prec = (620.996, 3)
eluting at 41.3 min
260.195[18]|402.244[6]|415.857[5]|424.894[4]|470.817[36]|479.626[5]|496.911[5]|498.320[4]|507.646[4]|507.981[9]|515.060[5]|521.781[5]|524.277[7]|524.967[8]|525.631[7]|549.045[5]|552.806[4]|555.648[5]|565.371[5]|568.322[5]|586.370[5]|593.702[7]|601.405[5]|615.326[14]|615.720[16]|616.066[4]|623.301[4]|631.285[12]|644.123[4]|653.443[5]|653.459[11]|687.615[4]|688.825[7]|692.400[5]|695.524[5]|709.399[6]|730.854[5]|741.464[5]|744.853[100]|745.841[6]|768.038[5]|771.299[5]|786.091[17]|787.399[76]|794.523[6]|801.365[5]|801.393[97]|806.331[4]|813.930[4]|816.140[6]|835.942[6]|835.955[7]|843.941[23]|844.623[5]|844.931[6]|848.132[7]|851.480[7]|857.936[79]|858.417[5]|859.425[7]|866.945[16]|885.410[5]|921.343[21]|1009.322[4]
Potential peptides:
- [Acetyl]-MDRMTEDALRLNLLK [0.90]
PTMs: acetylation on the N-terminus
Calculated monoisotopic mass: 1859.9597 Da
Explained intensity: 49%
Cleavages seen: 7 of 14
Source protein: Transcriptional repressor p66-beta (Gatad2b, Q8VHR5)
Position in protein: 1-15
Organism: Mus musculus
Precursor neutral mass: 1859.966 Da
Residues whose order the peaks leave open: M1-D2, R3-E6, A8-R10, L11-N12
Peak assignments:
ion	m/z
y2	260.195
y8^2	470.817
y13^3	524.967
prec-NH3^3	615.326
b10^2	631.285
b12^2	744.853
b13^2	801.393
b6	806.331
y14-NH3^2	835.955
b14^2	857.936
b7	921.343

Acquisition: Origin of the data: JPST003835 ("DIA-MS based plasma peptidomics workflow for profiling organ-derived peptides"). Organism(s): Mus musculus. Sample conditions: material: kidney; extract: endogenous peptide extract. Measurement was carried out with no protease digestion. The spectra were recorded on timsTOF HT.